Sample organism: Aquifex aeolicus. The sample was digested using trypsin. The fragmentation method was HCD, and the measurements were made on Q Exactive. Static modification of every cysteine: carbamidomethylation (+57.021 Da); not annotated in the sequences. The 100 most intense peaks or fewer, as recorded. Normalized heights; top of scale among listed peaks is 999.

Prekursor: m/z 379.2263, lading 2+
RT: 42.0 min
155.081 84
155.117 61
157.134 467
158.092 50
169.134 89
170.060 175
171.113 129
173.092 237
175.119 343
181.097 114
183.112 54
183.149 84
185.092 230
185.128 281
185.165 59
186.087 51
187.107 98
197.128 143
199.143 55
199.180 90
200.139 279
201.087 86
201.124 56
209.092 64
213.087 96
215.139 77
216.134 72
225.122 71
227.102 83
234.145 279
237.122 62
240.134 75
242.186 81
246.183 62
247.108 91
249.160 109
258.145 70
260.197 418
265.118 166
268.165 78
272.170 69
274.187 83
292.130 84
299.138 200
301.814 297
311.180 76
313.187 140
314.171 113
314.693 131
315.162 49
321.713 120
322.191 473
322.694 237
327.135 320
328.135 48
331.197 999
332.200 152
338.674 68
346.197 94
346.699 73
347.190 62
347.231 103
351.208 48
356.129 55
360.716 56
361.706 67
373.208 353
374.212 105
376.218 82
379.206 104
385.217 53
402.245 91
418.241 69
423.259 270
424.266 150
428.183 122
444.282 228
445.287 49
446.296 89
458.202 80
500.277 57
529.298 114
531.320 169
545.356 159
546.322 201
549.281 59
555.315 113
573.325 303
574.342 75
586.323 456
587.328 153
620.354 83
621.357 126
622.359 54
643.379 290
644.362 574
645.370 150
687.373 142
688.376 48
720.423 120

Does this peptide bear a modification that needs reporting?
The answer is no.

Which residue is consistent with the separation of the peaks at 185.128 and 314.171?
The spacing comes out at 129.043. That corresponds to glutamate (E), residue mass 129.043.

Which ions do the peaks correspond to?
{"234.145": "y2 +SK", "331.197": "y3 +P", "444.282": "y4 +L", "573.325": "y5 +E", "644.362": "y6 +A", "185.128": "b2 +LA", "314.171": "b3 +E", "216.134": "y2-H2O", "313.187": "y3-H2O", "555.315": "y5-H2O", "157.134": "a2", "332.200": "y3 M+1", "445.287": "y4 M+1", "645.370": "y6 M+1"}

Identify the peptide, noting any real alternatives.
LAELPSK, near certain

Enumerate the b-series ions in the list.
b2 and b3.

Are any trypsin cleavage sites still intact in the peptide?
None.

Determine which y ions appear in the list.
y2, y3, y4, y5 and y6.

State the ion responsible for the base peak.
m/z 331.197 is labelled y3, which refers to the last 3 residues (PSK), charge 1+.